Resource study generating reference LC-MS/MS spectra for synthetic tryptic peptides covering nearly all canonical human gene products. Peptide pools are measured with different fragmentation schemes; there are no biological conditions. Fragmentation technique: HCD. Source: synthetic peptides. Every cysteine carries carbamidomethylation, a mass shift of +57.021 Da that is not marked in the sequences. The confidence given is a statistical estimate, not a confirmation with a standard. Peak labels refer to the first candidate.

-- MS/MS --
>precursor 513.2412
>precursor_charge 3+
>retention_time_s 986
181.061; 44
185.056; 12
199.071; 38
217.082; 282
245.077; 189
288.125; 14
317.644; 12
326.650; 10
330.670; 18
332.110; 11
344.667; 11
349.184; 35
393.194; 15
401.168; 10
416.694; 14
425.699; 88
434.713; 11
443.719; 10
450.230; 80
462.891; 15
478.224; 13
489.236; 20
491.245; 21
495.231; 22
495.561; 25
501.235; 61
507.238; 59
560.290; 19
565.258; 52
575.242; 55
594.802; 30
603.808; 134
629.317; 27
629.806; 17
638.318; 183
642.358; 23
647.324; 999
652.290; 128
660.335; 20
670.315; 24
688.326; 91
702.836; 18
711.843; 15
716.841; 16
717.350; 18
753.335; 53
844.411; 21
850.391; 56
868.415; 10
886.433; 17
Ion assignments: 349.18 is y3 | 450.23 is y4 | 565.26 is y5 | 652.29 is y6 | 326.65 is y6++ | 753.34 is y7 | 850.39 is y8 | 425.70 is y8++ | 560.29 is y10++ | 603.81 is y11++ | 647.32 is y12++ | 711.84 is y13++ | 245.08 is b2 | 332.11 is b3 | 575.24 is b5 | 288.13 is b5++ | 688.33 is b6 | 344.67 is b6++ | 393.19 is b7++ | 886.43 is b8 | 443.72 is b8++ | 317.64 is y6-H2O++ | 416.69 is y8-H2O++ | 594.80 is y11-H2O++ | 638.32 is y12-H2O++ | 702.84 is y13-H2O++ | 670.32 is b6-H2O | 868.42 is b8-H2O | 434.71 is b8-H2O++ | 478.22 is b9-H2O++ | 217.08 is a2 | 660.34 is a6 | 507.24 is prec-H2O+++ | 401.17 is PTSD internal
Proposed sequence: DESSRIPTSDTSSR
Confidence: high, 99%
Calculated monoisotopic mass: 1536.7016 Da
Precursor error: +0.1 ppm
Explained intensity: 87%
Cleavages seen: 11 of 13
Neutral mass: 1536.702 Da